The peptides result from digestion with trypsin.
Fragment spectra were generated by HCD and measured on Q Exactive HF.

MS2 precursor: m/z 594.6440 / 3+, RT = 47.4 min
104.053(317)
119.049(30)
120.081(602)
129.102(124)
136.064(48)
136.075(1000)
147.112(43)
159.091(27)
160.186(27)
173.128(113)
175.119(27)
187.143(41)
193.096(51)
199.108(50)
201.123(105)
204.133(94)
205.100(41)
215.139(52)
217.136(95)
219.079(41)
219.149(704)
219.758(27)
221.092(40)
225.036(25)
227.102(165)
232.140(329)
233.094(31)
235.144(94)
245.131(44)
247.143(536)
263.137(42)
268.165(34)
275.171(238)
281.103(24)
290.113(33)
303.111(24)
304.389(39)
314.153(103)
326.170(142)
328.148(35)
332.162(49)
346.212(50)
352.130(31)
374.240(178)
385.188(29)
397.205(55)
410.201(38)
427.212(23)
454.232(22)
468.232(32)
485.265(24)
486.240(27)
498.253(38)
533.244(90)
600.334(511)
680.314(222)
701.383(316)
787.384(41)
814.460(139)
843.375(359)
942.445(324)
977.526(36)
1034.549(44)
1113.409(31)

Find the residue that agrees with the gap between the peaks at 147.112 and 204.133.
Between the peaks lies a gap of 57.021, matching glycine (G), for which the residue mass is 57.021.

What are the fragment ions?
{"y1 +K": 147.112, "y2 +G": 204.133, "y3 +A": 275.171, "y4 +V": 374.240, "y6 +PE": 600.334, "y7 +T": 701.383, "y8 +I": 814.460, "y9 +Y": 977.526, "y10 +G": 1034.549, "b2 +IS": 201.123, "b3 +M": 332.162, "y1-H2O": 129.102, "y5-H2O": 485.265, "b3-H2O": 314.153, "b8-H2O": 787.384, "a2": 173.128, "internal-IT-CO": 187.143, "internal-GY-CO": 193.096, "internal-TP": 199.108, "internal-TM-CO": 205.100, "internal-IT": 215.139, "internal-ML-CO": 217.136, "internal-SM": 219.079, "internal-GY": 221.092, "internal-PE": 227.102, "internal-TM": 233.094, "internal-ML": 245.131, "internal-PEV": 326.170, "internal-TPE": 328.148, "internal-MGY": 352.130, "internal-PEVA": 397.205, "internal-PEVAG": 454.232, "M immonium": 104.053, "Y immonium": 136.075}

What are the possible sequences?
1. ISMLATMGYITPEVAGK, firm